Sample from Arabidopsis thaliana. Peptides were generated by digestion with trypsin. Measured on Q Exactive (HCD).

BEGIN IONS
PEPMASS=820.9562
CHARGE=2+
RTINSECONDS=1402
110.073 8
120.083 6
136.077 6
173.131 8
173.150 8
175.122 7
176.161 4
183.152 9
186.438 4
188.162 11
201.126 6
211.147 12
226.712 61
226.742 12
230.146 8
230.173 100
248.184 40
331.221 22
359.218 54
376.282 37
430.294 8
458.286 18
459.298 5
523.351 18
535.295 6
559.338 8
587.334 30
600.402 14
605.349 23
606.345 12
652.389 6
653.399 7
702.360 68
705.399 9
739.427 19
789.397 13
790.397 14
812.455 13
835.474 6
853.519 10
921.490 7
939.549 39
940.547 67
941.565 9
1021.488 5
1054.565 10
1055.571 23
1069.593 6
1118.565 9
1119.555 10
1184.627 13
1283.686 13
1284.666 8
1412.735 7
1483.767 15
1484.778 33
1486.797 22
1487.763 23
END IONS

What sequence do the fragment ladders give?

The precursor's neutral mass is 1639.898 Da, given m/z 820.9562 and charge 2+.

With water plus a proton (19.018) as the starting point, the y ladder from the C-terminus reads:
y1 376.282: +357.264 = K(+229.16)
y2 523.351: +147.069 = F
y3 652.389: +129.038 = E
y4 739.427: +87.038 = S
y6 939.549: +200.122 = a gap consistent with L/I + S, or T + V
y7 1054.565: +115.016 = possibly D
MH+ minus the last y ion: 586.34 = unidentified residues

b ions: N-terminus first, starting mass one proton (1.007):
b1 359.218: +358.211 = E with the terminal +229.16
b2 458.286: +99.068 = V
b3 587.334: +129.048 = E
b4 702.360: +115.026 = possibly D
b5 789.397: +87.037 = S
b ion 1118.565: +329.168 = unidentified residues
Gap between the last b ion and the whole peptide (MH+, less water): 504.33 = a gap consistent with F + K(+229.16)

Given the precursor mass, the b ion at 789.397 and the y ion at 739.427 break bonds that are 113.09 apart: L/I

These steps get as far as [+229.1629]-EVE(115.026 Da)SLSEFK[+229.1629], leaving the gaps open. Any L could be I.

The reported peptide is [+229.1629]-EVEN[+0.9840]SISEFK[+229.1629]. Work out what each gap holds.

Gap 115.026 -> N[+0.9840] (115.027)
The whole peptide comes to 1639.871 Da, against 1639.898 measured.

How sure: 99%
Interpreted peaks: imm F at 120.08 | intact tag at 230.17 | a1 at 331.22 | b1 at 359.22 | y1 at 376.28 | a2 at 430.29 | b2 at 458.29 | y2 at 523.35 | a3 at 559.34 | b3 at 587.33 | y3 at 652.39 | b4 at 702.36 | y4 at 739.43 | b5 at 789.40 | precursor-NH3 2+ at 812.46 | y5-NH3 at 835.47 | y6 at 939.55 | y7 at 1054.57 | b8 at 1118.57 | b8 isotope at 1119.56